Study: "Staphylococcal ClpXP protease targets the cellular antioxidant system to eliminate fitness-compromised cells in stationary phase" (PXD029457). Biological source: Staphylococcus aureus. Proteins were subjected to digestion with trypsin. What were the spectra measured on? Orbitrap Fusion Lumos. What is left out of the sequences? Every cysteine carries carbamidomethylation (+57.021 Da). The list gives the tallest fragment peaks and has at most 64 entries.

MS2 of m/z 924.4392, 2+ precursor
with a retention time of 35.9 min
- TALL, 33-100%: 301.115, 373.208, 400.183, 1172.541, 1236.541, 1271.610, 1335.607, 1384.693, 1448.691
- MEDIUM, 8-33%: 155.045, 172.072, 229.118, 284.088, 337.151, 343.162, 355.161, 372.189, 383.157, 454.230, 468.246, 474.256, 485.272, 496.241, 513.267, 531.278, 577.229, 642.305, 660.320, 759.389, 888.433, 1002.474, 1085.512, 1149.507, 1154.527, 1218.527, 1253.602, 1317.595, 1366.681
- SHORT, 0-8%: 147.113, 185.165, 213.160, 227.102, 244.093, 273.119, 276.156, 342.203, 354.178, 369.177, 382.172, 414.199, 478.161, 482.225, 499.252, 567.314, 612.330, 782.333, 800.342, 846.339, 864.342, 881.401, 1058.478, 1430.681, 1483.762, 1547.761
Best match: GNEVIVSM[+15.9949]NEVEGTPEK
How sure: confident, 99%
Molecular formula: C76H126N20O31S | Intensity explained: 89% | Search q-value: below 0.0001 | Protein: Pyruvate kinase (pyk, Q99TG5) | Location: 87-103 | Precursor neutral mass: 1846.864 Da | Order taken from the database: G1-N2
Matched peaks:
m/z 147.11: y1
m/z 276.16: y2
m/z 373.21: y3
m/z 474.26: y4
m/z 531.28: y5
m/z 660.32: y6
m/z 759.39: y7
m/z 888.43: y8
m/z 1002.47: y9
m/z 1149.51: y10
m/z 1236.54: y11
m/z 1335.61: y12
m/z 1448.69: y13
m/z 1547.76: y14
m/z 172.07: b2
m/z 301.12: b3
m/z 400.18: b4
m/z 513.27: b5
m/z 612.33: b6
m/z 1317.60: b12
m/z 642.31: y6-H2O
m/z 1085.51: y10-CH4SO
m/z 1172.54: y11-CH4SO
m/z 1218.53: y11-H2O
m/z 1271.61: y12-CH4SO
m/z 1384.69: y13-CH4SO
m/z 1430.68: y13-H2O
m/z 1483.76: y14-CH4SO
m/z 155.05: b2-NH3
m/z 284.09: b3-NH3
m/z 382.17: b4-H2O
m/z 383.16: b4-NH3
m/z 496.24: b5-NH3
m/z 1253.60: b12-CH4SO
m/z 273.12: a3
m/z 372.19: a4
m/z 485.27: a5
m/z 185.17: VI-CO internal
m/z 213.16: VI internal
m/z 227.10: PE internal
m/z 229.12: EV internal
m/z 244.09: NE internal
m/z 342.20: EVI internal
m/z 343.16: NEV internal
m/z 478.16: SM[+15.9949]NE internal